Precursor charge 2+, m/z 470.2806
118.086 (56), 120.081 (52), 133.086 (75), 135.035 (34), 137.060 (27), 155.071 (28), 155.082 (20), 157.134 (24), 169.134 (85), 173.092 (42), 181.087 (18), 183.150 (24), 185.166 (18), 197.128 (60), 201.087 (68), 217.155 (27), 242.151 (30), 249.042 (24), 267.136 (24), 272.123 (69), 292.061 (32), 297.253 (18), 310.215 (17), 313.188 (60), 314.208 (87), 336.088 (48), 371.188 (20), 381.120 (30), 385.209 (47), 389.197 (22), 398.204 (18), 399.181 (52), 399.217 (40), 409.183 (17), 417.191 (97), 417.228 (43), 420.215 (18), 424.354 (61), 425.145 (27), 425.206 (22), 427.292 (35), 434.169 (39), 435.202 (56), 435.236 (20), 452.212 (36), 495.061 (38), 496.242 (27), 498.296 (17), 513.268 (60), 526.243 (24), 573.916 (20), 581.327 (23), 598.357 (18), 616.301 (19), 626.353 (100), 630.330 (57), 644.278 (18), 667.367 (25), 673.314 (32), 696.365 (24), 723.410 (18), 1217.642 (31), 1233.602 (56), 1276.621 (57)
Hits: {"AEALQLPVV": "99%"}
Chemical formula: C43H74N10O13
Calculated mass: 938.5437 Da
Explained intensity: 30%
Backbone bonds with an ion: 7 of 8
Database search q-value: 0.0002
Protein match: TP53-binding protein 1 (TP53BP1, Q12888)
Residues: 1934-1942
Taxon: Homo sapiens
Observed mass: 938.547 Da
Order not fixed by the main ion series: A1-E2
Peaks accounted for:
118.086  y1+
173.092  a2+
201.087  b2+
217.155  y2+
272.123  b3+
310.215  internal LPV
313.188  internal ALQ
314.208  y3+
385.209  b4+
427.292  y4+
496.242  b5-NH3+
513.268  b5+
598.357  a6+
626.353  b6+
723.410  b7+

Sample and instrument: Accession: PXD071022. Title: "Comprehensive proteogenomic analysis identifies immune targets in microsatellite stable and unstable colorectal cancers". The origin of the sample is Homo sapiens. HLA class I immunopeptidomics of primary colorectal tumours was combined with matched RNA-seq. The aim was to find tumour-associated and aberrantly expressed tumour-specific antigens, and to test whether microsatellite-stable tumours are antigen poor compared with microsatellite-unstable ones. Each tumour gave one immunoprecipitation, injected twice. The sample: material: primary tumor tissue (large intestine); clinical group: mucinous adenocarcinoma; extract: HLA class I peptides (W6/32 immunoprecipitation). Protease digestion: not performed. Instrument used: Orbitrap Ascend.